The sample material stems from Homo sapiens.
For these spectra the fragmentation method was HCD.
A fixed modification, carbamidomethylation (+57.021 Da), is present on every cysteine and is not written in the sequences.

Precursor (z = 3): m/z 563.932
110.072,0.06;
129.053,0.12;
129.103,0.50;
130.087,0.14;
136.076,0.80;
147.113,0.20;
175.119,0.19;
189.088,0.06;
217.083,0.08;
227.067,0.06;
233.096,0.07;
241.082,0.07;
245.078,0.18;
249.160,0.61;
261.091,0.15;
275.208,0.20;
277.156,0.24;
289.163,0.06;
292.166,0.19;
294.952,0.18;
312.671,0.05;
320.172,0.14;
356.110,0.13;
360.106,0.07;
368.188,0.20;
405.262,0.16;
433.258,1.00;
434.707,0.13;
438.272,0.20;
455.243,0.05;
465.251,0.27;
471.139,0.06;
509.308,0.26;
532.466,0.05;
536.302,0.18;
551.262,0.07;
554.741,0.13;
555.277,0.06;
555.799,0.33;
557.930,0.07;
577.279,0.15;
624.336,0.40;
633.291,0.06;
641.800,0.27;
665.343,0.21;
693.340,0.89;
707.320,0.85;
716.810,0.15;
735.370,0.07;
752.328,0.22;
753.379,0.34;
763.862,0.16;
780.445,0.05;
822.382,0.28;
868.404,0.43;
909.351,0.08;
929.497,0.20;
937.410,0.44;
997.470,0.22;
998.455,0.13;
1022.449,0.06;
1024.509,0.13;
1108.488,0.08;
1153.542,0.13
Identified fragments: 129.10 [y1-H2O], 130.09 [y1-NH3], 136.08 [imm Y], 147.11 [y1], 217.08 [int(ED-CO)], 227.07 [int(ED-H2O)], 233.10 [int(ME-CO)], 245.08 [int(ED)], 249.16 [int(YL-CO)], 261.09 [int(ME)], 275.21 [y2], 277.16 [int(YL)], 292.17 [int(YK)], 312.67 [y5++], 320.17 [b2], 360.11 [int(DED)], 368.19 [y6-H2O++], 405.26 [a3], 433.26 [b3], 434.71 [y7++], 438.27 [y3], 509.31 [y4], 554.74 [y9-H2O++], 557.93 [p-H2O+++], 624.34 [y5], 665.34 [a5], 693.34 [b5], 735.37 [y6-H2O], 753.38 [y6], 822.38 [b6], 868.40 [y7], 937.41 [b7], 1108.49 [y9-H2O]
Putative peptide: RYLMEEDEDAYKK [99%]
Modified residues: none
Intensity explained: 65%
Cleavages seen: 10 of 12
Measured neutral mass: 1688.774 Da
Residues the ladder does not order: R1-Y2, M4-E5